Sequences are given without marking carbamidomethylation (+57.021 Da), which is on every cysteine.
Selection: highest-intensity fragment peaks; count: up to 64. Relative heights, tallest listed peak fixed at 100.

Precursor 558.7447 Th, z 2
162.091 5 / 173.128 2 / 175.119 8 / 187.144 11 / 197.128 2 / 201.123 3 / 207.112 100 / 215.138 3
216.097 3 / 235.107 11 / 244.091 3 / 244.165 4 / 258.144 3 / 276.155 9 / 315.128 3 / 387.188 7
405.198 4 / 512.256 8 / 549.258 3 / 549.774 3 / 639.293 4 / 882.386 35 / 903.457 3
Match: SFGGEAYEEK
Conf.: 90%
Alternative assignments: none in contention
Formula: C49H69N11O19
Mass error: -2.0 ppm
Share of listed intensity explained: 75%
Bonds covered: 4 of 9
From protein: ATP-dependent lipid A-core flippase (msbA, Q9HUG8)
Order taken from the database: S1-F2, G3-E5, A6-Y7, E9-K10
Annotated peaks: a2+ = 207.112, b2+ = 235.107, internal GGE = 244.091, y2-H2O+ = 258.144, y2+ = 276.155, internal GGEA = 315.128, y3-H2O+ = 387.188, y3+ = 405.198, y5+ = 639.293, y8+ = 882.386

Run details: The biological source of the sample is Pseudomonas aeruginosa PAO1. Proteolytic enzyme: trypsin. Note that the instrument was Q Exactive.